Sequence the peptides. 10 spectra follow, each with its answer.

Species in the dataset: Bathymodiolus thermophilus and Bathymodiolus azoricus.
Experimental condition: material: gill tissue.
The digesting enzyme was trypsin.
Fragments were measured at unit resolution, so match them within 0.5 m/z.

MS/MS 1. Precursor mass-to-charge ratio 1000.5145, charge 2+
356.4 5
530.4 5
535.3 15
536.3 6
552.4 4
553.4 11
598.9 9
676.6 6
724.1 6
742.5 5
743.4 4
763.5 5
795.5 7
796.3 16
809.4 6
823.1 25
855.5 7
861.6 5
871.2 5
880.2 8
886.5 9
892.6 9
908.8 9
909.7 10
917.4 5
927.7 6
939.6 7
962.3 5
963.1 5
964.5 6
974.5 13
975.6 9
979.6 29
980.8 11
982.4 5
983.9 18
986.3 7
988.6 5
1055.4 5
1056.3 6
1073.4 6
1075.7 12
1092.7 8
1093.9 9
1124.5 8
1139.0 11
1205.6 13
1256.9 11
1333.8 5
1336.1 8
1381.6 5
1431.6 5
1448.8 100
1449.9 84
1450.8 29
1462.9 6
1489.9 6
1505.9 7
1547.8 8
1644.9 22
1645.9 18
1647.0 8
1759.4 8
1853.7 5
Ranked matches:
* LGANPVPMQIAIGAEEDFK: confident, 99%
Calculated mass: 1999.0085 Da; Share of listed intensity explained: 55%; Neutral mass: 1999.014 Da
Fragment ions:
- b4, 356.4
- b6-NH3, 535.3
- b6-NH3 isotope, 536.3
- b6, 552.4
- y12 2+, 676.6
- b8-NH3, 763.5
- y7, 795.5
- y15 2+, 823.1
- y16-H2O 2+, 871.2
- y16 2+, 880.2
- b9 or y8, 908.8
- y9, 979.6
- y9 isotope, 980.8
- b11-NH3 or y10-NH3, 1075.7
- b12, 1205.6
- y13-NH3, 1431.6
- y13, 1448.8
- y13 isotope, 1449.9
- b15, 1462.9
- y14, 1547.8
- y15, 1644.9
- y15 isotope, 1645.9

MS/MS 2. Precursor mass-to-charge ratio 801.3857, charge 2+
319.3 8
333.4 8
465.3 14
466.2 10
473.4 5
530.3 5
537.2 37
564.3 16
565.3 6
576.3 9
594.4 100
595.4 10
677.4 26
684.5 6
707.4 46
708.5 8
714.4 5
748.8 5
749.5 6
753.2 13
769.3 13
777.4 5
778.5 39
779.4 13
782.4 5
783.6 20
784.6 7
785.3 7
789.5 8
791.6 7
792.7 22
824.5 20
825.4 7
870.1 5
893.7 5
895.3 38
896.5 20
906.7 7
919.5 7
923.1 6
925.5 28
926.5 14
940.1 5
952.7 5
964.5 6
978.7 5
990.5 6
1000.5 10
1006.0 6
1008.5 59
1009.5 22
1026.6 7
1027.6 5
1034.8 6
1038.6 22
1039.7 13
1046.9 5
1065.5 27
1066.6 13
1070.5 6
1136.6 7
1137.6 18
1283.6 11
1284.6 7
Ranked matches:
* DYDAVLFAIGAM(+15.99)SGR: confident, 99%
Calculated mass: 1600.7555 Da; Share of listed intensity explained: 76%; Neutral mass: 1600.757 Da
Fragment ions:
- y3, 319.3
- b4, 465.3
- y4, 466.2
- y5, 537.2
- b5, 564.3
- b5 isotope, 565.3
- y6-H2O, 576.3
- y6, 594.4
- y6 isotope, 595.4
- b6, 677.4
- y7, 707.4
- y7 isotope, 708.5
- y8, 778.5
- y8 isotope, 779.4
- prec-H2O 2+, 792.7
- b7, 824.5
- b7 isotope, 825.4
- b8, 895.3
- b8 isotope, 896.5
- y9, 925.5
- y9 isotope, 926.5
- b9-H2O, 990.5
- b9, 1008.5
- b9 isotope, 1009.5
- y10, 1038.6
- y10 isotope, 1039.7
- b10, 1065.5
- b10 isotope, 1066.6
- b11, 1136.6
- y11, 1137.6
- b12, 1283.6
- b12 isotope, 1284.6

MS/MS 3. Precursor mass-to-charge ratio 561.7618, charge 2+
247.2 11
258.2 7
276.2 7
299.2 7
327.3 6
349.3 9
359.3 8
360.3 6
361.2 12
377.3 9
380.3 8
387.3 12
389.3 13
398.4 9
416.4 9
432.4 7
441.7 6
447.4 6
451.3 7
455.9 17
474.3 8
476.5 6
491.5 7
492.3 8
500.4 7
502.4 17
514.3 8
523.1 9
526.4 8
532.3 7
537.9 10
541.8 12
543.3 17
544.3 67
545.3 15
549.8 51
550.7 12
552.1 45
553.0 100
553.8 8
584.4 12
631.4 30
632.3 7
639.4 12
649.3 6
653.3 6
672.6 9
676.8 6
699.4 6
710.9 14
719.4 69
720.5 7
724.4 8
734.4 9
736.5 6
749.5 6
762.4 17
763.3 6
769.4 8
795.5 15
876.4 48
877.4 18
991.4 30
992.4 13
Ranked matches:
* MDNMELLEK: confident, 99%
Calculated mass: 1121.5097 Da; Share of listed intensity explained: 37%; Neutral mass: 1121.509 Da
Fragment ions:
- b2, 247.2
- y2-H2O, 258.2
- y2, 276.2
- b3, 361.2
- y3, 389.3
- b4-H2O, 474.3
- b4, 492.3
- y4, 502.4
- prec-H2O 2+, 553.0
- y5, 631.4
- y5 isotope, 632.3
- b6, 734.4
- y6, 762.4
- y6 isotope, 763.3
- y7, 876.4
- y7 isotope, 877.4
- y8, 991.4
- y8 isotope, 992.4

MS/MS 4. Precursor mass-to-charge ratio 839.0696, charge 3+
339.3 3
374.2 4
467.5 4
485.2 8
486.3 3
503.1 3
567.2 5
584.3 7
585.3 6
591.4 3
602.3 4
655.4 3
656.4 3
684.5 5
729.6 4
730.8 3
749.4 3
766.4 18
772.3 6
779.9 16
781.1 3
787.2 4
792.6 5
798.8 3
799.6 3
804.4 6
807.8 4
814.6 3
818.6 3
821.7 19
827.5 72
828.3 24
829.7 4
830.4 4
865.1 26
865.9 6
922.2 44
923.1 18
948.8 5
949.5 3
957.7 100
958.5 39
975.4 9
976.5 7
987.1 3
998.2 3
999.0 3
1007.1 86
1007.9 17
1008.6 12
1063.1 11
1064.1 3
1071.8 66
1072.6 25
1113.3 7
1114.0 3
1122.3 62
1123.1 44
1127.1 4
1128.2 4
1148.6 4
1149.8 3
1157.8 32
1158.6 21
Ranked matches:
* SNATEVANGITYDIYSHVSSSTAK: probable, 90%
Calculated mass: 2514.1874 Da; Share of listed intensity explained: 60%; Neutral mass: 2514.187 Da
Fragment ions:
- b4, 374.2
- b5-H2O, 485.2
- b5-H2O isotope, 486.3
- b5, 503.1
- b6-H2O, 584.3
- b6, 602.3
- b7-H2O, 655.4
- y22-H2O 3+ or y22-NH3 3+, 766.4
- y14 2+, 779.9
- b8, 787.2
- y15-H2O 2+ or b9-NH3, 827.5
- y16 2+, 865.1
- y17 2+, 922.2
- y18 2+, 957.7
- y19 2+, 1007.1
- y20 2+, 1071.8
- y21 2+, 1122.3
- y22 2+, 1157.8

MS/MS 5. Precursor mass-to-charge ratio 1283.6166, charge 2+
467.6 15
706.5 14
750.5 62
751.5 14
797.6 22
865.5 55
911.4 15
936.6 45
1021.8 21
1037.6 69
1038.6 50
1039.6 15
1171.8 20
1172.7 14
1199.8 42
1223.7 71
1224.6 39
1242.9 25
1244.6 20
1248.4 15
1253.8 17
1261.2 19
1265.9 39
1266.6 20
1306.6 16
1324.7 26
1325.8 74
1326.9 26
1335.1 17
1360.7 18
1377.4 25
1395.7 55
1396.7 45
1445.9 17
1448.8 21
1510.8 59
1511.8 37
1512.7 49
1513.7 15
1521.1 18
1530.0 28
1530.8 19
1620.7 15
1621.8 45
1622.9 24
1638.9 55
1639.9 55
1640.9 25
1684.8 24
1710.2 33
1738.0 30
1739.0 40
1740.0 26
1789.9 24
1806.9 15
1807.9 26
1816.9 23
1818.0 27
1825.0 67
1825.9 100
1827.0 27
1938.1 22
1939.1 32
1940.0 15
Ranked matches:
* LGSTGNVLSVQDATWTADGTESAGTK: probable, 90%
Calculated mass: 2565.2195 Da; Share of listed intensity explained: 64%; Neutral mass: 2565.219 Da
Fragment ions:
- y8, 750.5
- y8 isotope, 751.5
- y9, 865.5
- y10, 936.6
- y11, 1037.6
- y11 isotope, 1038.6
- b12, 1171.8
- b12 isotope, 1172.7
- y12, 1223.7
- y12 isotope, 1224.6
- b13, 1242.9
- y13, 1324.7
- b14-H2O, 1325.8
- b14-H2O isotope, 1326.9
- y14, 1395.7
- y14 isotope, 1396.7
- y15, 1510.8
- y15 isotope, 1511.8
- b15, 1530.0
- b15 isotope, 1530.8
- y16-H2O, 1620.7
- y16-NH3, 1621.8
- y16-NH3 isotope, 1622.9
- y16, 1638.9
- y16 isotope, 1639.9
- y17, 1738.0
- y17 isotope, 1739.0
- y18-H2O, 1806.9
- y18-NH3, 1807.9
- b18, 1816.9
- b18 isotope, 1818.0
- y18, 1825.0
- y19, 1938.1
- y19 isotope, 1939.1

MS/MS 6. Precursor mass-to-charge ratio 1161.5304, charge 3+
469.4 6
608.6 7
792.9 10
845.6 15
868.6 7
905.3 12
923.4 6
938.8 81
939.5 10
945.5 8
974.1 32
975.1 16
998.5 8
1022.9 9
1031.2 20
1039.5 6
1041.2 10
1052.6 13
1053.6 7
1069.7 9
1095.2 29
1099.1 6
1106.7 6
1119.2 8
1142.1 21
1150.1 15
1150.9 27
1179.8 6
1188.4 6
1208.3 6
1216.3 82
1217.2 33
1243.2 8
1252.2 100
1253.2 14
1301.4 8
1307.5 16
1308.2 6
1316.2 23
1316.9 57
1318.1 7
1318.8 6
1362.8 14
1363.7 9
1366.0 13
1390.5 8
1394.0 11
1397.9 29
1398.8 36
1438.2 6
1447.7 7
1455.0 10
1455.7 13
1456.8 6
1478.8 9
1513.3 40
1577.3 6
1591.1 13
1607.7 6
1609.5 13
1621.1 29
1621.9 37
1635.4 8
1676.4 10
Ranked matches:
* LESEDDYEAIEELAGEVIDFFAENALEHER: probable, 90%
Calculated mass: 3481.5685 Da; Share of listed intensity explained: 36%; Neutral mass: 3481.569 Da
Fragment ions:
- y10 2+, 608.6
- y14 2+, 845.6
- y7, 868.6
- y16 2+, 938.8
- y17 2+, 974.1
- y19 2+, 1095.2
- b21 2+, 1208.3
- y21 2+, 1216.3
- y23 2+, 1316.2
- y11, 1362.8
- y11 isotope, 1363.7
- y24 2+, 1397.9
- y25 2+, 1455.0
- y27 2+, 1577.3
- b14, 1607.7
- y28 2+, 1621.1
- y29-H2O 2+, 1676.4

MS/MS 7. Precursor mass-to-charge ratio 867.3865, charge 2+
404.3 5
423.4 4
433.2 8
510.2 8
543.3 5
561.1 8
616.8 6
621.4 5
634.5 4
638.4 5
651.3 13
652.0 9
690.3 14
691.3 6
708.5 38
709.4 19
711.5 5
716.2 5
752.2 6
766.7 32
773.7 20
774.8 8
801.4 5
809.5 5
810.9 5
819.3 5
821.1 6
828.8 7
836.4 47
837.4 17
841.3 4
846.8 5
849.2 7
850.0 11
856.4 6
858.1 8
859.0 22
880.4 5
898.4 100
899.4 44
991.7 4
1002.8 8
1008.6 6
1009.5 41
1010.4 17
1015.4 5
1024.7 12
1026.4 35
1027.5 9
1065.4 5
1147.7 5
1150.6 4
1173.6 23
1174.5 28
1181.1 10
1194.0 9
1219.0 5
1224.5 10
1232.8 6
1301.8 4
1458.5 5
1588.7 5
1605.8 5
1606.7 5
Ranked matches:
* SDDDKFQPYQSFEK: confident, 99%
Calculated mass: 1732.7580 Da; Share of listed intensity explained: 65%; Neutral mass: 1732.758 Da
Fragment ions:
- y3, 423.4
- b4, 433.2
- y4, 510.2
- b5-H2O, 543.3
- b5, 561.1
- y5, 638.4
- y10 2+, 651.3
- b6-H2O, 690.3
- b6, 708.5
- b6 isotope, 709.4
- y12 2+, 766.7
- y6, 801.4
- b7-NH3, 819.3
- b7, 836.4
- b7 isotope, 837.4
- y7-H2O, 880.4
- y7, 898.4
- y7 isotope, 899.4
- y8-H2O, 1008.6
- y8-NH3, 1009.5
- y8-NH3 isotope, 1010.4
- y8, 1026.4
- y8 isotope, 1027.5
- y9, 1173.6
- b10, 1224.5
- y10, 1301.8
- b12, 1458.5

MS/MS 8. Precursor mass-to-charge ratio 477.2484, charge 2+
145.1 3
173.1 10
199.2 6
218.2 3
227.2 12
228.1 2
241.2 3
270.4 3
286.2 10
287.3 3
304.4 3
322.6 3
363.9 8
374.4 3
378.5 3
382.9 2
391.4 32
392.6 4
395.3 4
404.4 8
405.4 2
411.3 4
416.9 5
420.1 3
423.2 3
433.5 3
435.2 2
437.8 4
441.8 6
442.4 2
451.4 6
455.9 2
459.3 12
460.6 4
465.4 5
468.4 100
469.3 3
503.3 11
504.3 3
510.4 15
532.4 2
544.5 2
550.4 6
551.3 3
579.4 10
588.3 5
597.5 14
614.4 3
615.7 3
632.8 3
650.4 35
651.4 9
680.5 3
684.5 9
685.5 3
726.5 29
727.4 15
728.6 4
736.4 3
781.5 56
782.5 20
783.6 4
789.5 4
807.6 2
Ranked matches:
* ATMFVWAK: confident, 99%
Calculated mass: 952.4841 Da; Share of listed intensity explained: 58%; Neutral mass: 952.482 Da
Fragment ions:
- a2, 145.1
- b2, 173.1
- y2, 218.2
- b3-H2O, 286.2
- y6 2+, 391.4
- y3, 404.4
- y3 isotope, 405.4
- b4, 451.4
- prec-H2O 2+, 468.4
- y4, 503.3
- y4 isotope, 504.3
- b5-H2O, 532.4
- b5, 550.4
- b5 isotope, 551.3
- y5, 650.4
- y5 isotope, 651.4
- b6, 736.4
- y6, 781.5
- y6 isotope, 782.5
- b7-H2O, 789.5
- b7, 807.6

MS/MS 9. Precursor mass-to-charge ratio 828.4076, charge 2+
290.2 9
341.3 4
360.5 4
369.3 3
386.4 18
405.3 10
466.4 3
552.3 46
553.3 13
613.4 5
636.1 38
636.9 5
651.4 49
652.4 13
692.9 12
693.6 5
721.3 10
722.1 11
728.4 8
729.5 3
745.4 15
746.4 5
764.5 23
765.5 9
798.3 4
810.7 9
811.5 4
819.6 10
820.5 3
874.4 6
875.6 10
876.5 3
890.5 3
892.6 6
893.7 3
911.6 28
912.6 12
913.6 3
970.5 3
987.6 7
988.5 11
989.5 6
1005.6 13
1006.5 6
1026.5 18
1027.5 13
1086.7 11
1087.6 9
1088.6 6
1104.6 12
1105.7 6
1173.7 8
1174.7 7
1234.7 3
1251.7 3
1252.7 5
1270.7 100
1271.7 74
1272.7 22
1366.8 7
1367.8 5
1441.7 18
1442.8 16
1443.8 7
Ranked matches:
* TLGNPFDFIVFDDR: confident, 99%
Calculated mass: 1654.7991 Da; Share of listed intensity explained: 82%; Neutral mass: 1654.801 Da
Fragment ions:
- y2, 290.2
- b4-NH3, 369.3
- b4, 386.4
- y3, 405.3
- b5-NH3, 466.4
- y4, 552.3
- y4 isotope, 553.3
- b6-NH3, 613.4
- y10 2+, 636.1
- y5, 651.4
- y5 isotope, 652.4
- y11 2+, 692.9
- y12 2+, 721.3
- b7-NH3, 728.4
- b7-NH3 isotope, 729.5
- b7, 745.4
- y6, 764.5
- y6 isotope, 765.5
- prec-H2O 2+, 819.6
- b8, 892.6
- b8 isotope, 893.7
- y7, 911.6
- y7 isotope, 912.6
- b9-H2O, 987.6
- b9-NH3, 988.5
- b9-NH3 isotope, 989.5
- b9, 1005.6
- b9 isotope, 1006.5
- y8, 1026.5
- y8 isotope, 1027.5
- b10-H2O, 1086.7
- b10, 1104.6
- b10 isotope, 1105.7
- y9, 1173.7
- b11-NH3, 1234.7
- b11, 1251.7
- y10-H2O, 1252.7
- y10, 1270.7
- y10 isotope, 1271.7
- y12, 1441.7
- y12 isotope, 1442.8

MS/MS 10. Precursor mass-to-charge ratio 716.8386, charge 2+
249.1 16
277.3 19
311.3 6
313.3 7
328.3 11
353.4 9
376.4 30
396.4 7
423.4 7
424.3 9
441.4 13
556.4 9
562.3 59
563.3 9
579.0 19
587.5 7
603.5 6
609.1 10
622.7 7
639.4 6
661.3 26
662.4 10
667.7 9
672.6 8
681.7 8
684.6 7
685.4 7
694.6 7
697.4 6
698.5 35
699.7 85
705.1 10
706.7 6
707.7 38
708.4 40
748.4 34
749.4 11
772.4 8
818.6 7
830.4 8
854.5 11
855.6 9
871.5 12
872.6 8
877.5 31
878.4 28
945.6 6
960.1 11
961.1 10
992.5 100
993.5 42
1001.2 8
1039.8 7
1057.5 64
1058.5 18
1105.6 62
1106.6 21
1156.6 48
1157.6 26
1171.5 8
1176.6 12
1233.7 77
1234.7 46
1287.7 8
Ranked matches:
* AQGAIDESVWNDK: confident, 99%
Calculated mass: 1431.6630 Da; Share of listed intensity explained: 62%; Neutral mass: 1431.663 Da
Fragment ions:
- b4-NH3, 311.3
- b4, 328.3
- y3, 376.4
- b5-H2O, 423.4
- b5-NH3, 424.3
- b5, 441.4
- b6, 556.4
- y4, 562.3
- y4 isotope, 563.3
- y5, 661.3
- y5 isotope, 662.4
- y12-H2O 2+, 672.6
- y12 2+, 681.7
- b7, 685.4
- prec-H2O 2+, 707.7
- y6, 748.4
- y6 isotope, 749.4
- b8, 772.4
- b9-NH3, 854.5
- b9, 871.5
- b9 isotope, 872.6
- y7, 877.5
- y8, 992.5
- y8 isotope, 993.5
- b10, 1057.5
- b10 isotope, 1058.5
- y9, 1105.6
- y9 isotope, 1106.6
- b11, 1171.5
- y10, 1176.6
- y11, 1233.7
- y11 isotope, 1234.7